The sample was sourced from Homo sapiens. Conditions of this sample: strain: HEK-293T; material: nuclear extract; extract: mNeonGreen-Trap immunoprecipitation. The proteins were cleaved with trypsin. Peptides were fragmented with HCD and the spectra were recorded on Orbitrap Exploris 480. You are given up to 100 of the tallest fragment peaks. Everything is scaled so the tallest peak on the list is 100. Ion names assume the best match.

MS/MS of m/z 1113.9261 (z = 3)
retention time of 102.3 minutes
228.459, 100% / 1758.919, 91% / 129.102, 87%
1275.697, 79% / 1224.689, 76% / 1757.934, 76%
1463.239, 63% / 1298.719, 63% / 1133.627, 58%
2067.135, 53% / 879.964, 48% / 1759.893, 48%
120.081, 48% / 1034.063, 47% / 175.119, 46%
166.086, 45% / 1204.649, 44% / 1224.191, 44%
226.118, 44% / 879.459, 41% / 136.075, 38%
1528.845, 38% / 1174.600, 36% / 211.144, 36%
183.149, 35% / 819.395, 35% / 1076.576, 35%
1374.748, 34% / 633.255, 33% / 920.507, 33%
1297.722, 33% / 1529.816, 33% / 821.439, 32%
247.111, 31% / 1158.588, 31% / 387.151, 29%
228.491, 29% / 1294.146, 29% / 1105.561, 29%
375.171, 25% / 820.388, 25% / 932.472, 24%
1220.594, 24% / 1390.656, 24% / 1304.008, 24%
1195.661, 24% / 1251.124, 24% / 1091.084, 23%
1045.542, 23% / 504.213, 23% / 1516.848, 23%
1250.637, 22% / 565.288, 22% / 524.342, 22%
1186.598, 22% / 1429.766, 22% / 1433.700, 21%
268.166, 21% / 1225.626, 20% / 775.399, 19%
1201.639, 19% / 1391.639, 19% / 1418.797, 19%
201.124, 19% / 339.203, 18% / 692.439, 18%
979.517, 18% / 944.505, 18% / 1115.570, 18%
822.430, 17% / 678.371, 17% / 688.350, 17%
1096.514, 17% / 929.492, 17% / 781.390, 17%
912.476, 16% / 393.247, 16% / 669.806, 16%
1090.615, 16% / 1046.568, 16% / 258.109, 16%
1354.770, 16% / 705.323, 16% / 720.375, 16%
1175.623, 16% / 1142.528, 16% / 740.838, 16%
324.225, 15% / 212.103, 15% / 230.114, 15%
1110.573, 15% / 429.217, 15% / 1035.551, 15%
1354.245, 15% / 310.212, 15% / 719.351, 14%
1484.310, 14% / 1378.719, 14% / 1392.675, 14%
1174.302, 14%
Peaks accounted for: 1224.689 [y22 2+ iso1]; 1757.934 [y15]; 2067.135 [y18]; 879.964 [y15 2+ iso1]; 120.081 [immonium F]; 1034.063 [y18 2+]; 175.119 [y1]; 1224.191 [y22 2+]; 879.459 [y15 2+]; 633.255 [b5]; 1297.722 [y23 2+]; 247.111 [b2]; 387.151 [QEE internal]; 1105.561 [y9]; 375.171 [b3]; 1220.594 [y10]; 1195.661 [y21 2+]; 504.213 [b4]; 1433.700 [y12]; 268.166 [GPI internal]; 1418.797 [y25 2+]; 822.430 [y14-NH3 2+]; 781.390 [y13 2+]; 1090.615 [y19 2+]; 1354.245 [y24 2+]; 310.212 [PIV internal]
Sequences that fit:
  VM[+15.9949]QEEIFGPILPIVPVKNVDEAINFINER (0.99)
Mods: oxidation on M2
Elemental formula: C152H243N37O45S
Share of listed intensity explained: 29%
Bonds covered: 15 of 28
Neutral mass: 3338.756 Da